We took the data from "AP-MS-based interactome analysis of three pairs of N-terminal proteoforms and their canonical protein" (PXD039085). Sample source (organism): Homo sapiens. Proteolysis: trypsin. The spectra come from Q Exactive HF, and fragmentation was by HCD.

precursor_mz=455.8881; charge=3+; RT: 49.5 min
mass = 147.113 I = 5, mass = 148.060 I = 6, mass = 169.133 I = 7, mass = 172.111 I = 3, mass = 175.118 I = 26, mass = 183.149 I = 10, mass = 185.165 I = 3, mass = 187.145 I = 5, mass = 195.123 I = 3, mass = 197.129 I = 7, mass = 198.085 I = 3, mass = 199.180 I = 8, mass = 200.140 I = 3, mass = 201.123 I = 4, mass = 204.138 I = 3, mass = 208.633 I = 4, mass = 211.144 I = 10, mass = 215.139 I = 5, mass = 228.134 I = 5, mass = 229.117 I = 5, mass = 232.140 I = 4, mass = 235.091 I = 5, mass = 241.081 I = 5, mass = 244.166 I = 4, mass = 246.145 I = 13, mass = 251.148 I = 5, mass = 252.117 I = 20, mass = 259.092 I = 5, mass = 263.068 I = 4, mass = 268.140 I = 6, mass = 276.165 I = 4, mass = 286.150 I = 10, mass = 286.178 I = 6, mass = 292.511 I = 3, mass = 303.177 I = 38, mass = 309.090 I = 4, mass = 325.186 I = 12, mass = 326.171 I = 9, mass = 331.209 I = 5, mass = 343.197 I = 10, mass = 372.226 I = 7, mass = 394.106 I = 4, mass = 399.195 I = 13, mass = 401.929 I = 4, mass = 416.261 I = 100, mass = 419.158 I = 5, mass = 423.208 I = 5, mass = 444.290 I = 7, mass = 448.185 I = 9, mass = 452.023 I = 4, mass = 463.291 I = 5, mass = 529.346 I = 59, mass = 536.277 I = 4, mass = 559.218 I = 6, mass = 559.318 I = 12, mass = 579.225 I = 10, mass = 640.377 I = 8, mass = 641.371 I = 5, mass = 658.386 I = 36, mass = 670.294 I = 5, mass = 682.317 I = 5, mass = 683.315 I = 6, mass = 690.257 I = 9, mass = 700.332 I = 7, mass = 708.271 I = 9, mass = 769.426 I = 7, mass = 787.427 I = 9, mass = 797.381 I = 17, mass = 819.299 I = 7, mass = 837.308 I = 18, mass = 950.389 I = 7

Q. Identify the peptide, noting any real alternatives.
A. GKM(ox)DMEEIIQR, probability 95%

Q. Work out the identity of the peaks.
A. 416.26 -> y3, 529.35 -> y4, 303.18 -> y2, 658.39 -> y5, 175.12 -> y1, 837.31 -> b7, 579.23 -> b5, 286.15 -> y2-NH3, 448.19 -> b4, 708.27 -> b6, 690.26 -> b6-H2O, 787.43 -> y6, 640.38 -> y5-H2O, 950.39 -> b8, 819.30 -> b7-H2O, 241.08 -> internal-EE-H2O, 419.16 -> b7 2+, 259.09 -> internal-EE, 394.11 -> internal-M(ox)DM, 208.63 -> y3 2+, 263.07 -> internal-M(ox)D

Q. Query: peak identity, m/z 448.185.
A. mz=448.185; ion=b4; description=the first 4 residues (GKMD), charge 1+

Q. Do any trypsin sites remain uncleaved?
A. The missed-cleavage count is 1, with no cut after K2.